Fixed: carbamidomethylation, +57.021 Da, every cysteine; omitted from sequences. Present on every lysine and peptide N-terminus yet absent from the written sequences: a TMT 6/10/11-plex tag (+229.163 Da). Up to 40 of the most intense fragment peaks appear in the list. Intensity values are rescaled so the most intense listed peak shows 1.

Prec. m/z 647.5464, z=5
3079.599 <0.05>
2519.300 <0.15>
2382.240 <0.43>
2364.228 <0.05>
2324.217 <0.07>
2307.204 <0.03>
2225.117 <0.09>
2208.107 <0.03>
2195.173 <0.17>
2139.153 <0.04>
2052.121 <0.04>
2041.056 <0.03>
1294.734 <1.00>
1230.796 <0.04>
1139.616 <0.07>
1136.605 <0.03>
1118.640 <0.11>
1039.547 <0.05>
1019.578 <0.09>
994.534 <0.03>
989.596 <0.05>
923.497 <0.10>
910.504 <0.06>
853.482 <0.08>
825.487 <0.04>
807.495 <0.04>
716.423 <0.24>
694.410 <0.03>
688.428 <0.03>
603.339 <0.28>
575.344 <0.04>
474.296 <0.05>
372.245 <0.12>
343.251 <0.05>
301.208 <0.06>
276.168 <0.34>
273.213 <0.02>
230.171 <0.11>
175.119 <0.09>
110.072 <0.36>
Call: LMELHGEGSSSGKATGDETGAKVER (confidence 0.90)
Molecular formula: C127[13C]12H232N35[15N]3O47S
Precursor error: -0.3 ppm
Share of listed intensity explained: 41%
Source protein: Small ribosomal subunit protein eS1 (RPS3A, P61247)
Residues: 228-252
Organism: Homo sapiens
Order not fixed by the main ion series: G8-D17, T19-E24
Peak identities:
110.072,immonium H
175.119,y(1)
230.171,intact tag
343.251,b(1)
474.296,b(2)
575.344,a(3)
603.339,b(3)
688.428,a(4)
716.423,b(4)
825.487,a(5)
853.482,b(5)
910.504,b(6)
989.596,y(7)
1039.547,b(7)
1118.640,y(8)
2195.173,y(18)
2307.204,y(19)-NH3
2324.217,y(19)
2364.228,y(20)-NH3

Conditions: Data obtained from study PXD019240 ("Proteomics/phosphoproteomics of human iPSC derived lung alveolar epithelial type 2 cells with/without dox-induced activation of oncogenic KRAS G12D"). The analysed material came from Homo sapiens. Recorded for this sample: strain: iPSC line with NKX2-1 GFP and SFTPC tdTomato reporters; material: iPSC-derived alveolar epithelial type 2 cells; genotype: doxycycline-inducible KRAS G12D in AAVS1; extract: whole proteome; tmt mix: doxycycline vs vehicle. The proteins underwent trypsin digestion. Measurements were performed with Q Exactive HF-X as the instrument. The peak lists were processed by MaxQuant, which moves fragments of known charge to their 1+ m/z.